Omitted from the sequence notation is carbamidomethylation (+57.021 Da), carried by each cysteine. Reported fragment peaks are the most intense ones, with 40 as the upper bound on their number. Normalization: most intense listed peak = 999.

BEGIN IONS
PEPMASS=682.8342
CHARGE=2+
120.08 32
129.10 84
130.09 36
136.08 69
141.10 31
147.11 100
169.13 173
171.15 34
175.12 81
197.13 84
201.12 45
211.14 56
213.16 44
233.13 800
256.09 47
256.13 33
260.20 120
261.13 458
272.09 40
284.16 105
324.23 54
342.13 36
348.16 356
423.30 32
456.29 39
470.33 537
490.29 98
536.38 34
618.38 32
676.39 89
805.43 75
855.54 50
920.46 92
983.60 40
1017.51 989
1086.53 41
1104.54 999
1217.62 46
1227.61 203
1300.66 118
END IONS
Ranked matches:
1. M[+15.9949]ISPDESVTELK	high
Calculated mass: 1363.6541 Da; Explained intensity: 72%; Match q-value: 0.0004
Peak assignments: y1 = 147.11, y2 = 260.20, y4 = 490.29, y6 = 676.39, y7 = 805.43, y8 = 920.46, y9 = 1017.51, y10 = 1104.54, y11 = 1217.62, b2 = 261.13, b3 = 348.16, y1-H2O = 129.10, y1-NH3 = 130.09, y10-H2O = 1086.53, b2-CH4SO = 197.13, b3-CH4SO = 284.16, a2 = 233.13, int IS = 201.12, int PDE = 342.13

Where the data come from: This sample is of Nicotiana benthamiana origin. The study isolates plant Cajal bodies from Nicotiana benthamiana leaves by fluorescence-activated nuclei and particle sorting of coilin-GFP-labelled particles and profiles them by label-free proteomics against nuclear input and negative-control samples. TurboID proximity labelling with Cajal body proteins as baits, against free TurboID, complements the isolated proteome. The deposited runs are search-engine peak list partitions, each pooling spectra from all samples of one experiment. Experimental condition: material: leaf nuclear fractions and isolated Cajal bodies; extract: fluorescence-activated sorted nuclei and particles, crosslink reversed; method: label-free, Orbitrap Exploris 480, top20 HCD; pooled peak list. Proteolysis: trypsin. Where isotope peaks gave a fragment's charge, it was converted to its singly charged m/z.